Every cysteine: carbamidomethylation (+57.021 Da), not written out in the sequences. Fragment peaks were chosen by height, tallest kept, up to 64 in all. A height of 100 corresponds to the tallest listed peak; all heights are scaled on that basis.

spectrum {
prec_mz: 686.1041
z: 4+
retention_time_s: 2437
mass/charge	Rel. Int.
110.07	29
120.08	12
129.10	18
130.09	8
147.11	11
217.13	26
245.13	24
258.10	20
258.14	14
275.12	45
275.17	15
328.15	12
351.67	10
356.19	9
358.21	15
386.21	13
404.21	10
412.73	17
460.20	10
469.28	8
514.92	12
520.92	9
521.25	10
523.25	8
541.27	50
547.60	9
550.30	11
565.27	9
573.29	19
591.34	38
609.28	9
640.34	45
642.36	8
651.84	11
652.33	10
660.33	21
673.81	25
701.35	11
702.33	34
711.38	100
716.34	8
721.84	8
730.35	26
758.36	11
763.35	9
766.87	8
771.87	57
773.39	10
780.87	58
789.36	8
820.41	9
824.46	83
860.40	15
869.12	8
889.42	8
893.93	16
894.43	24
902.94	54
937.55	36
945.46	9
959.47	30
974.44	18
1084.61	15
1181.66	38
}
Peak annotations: y6 (711.38), y7 (824.46), b14++ (780.87), b14-H2O++ (771.87), b16++ (902.94), y4 (541.27), b2 (275.12), y5 (640.34), y10++ (591.34), y10 (1181.66), y8 (937.55), b6 (702.33), b17++ (959.47), H immonium (110.07), internal-PF-CO (217.13), b13++ (730.35), b12++ (673.81), internal-PF (245.13), b16-NH3++ (894.43), b5 (573.29), b9 (974.44), y1-H2O (129.10), y7++ (412.73), b16-H2O++ (893.93), b8 (860.40), internal-PFL (358.21), y9 (1084.61), y2 (275.17), y2-NH3 (258.14), y3-H2O (386.21), F immonium (120.08), b3-H2O (328.15), b19+++ (701.35), y1 (147.11), y23++++ (651.84), y3 (404.21), b4 (460.20), b14+++ iso1 (521.25), b6++ (351.67), b11++ (609.28), y6++ (356.19), b14+++ (520.92), y8++ (469.28), y1-NH3 (130.09), b7 (789.36), b13-NH3++ (721.84)
Peptide matches: {"HHANIESANKDELTPFLLAVHEQK": "very strong"}
Formula: C121H189N35O38
Calculated mass: 2740.3933 Da
Mass error: -2.2 ppm
Taxon: Homo sapiens
Neutral mass: 2740.387 Da

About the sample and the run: The sample was prepared from Homo sapiens. Ions fragmented via HCD.